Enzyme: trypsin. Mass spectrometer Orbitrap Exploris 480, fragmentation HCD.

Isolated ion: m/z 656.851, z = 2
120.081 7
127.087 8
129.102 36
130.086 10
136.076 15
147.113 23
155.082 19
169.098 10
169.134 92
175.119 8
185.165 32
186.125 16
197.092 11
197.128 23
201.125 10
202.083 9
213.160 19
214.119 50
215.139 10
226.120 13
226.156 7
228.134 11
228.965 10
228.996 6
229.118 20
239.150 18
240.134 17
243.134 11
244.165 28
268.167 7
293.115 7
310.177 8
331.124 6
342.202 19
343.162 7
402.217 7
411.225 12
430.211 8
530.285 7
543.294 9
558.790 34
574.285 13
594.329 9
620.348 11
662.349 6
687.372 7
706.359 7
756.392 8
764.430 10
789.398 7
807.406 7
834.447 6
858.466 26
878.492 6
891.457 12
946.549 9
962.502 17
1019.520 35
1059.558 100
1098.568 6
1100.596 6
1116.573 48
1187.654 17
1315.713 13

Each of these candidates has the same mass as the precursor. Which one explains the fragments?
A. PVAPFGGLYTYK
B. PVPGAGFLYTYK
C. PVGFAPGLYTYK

PVPGAGFLYTYK, candidate B.

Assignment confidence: 0.99
Fragment assignments:
m/z 169.134: a2
m/z 1116.573: y10
m/z 129.102: y1-18
m/z 1019.520: y9
m/z 558.790: y10^2
m/z 197.128: b2
m/z 147.113: y1
m/z 962.502: y8
m/z 136.076: Y immonium
m/z 226.120: int PGA
m/z 574.285: y4
m/z 411.225: y3
m/z 891.457: y7
m/z 130.086: y1-17
m/z 543.294: int PGAGFL
m/z 310.177: y2
m/z 430.211: int PGAGF
m/z 120.081: F immonium
m/z 687.372: y5
m/z 1098.568: y10-18
m/z 834.447: y6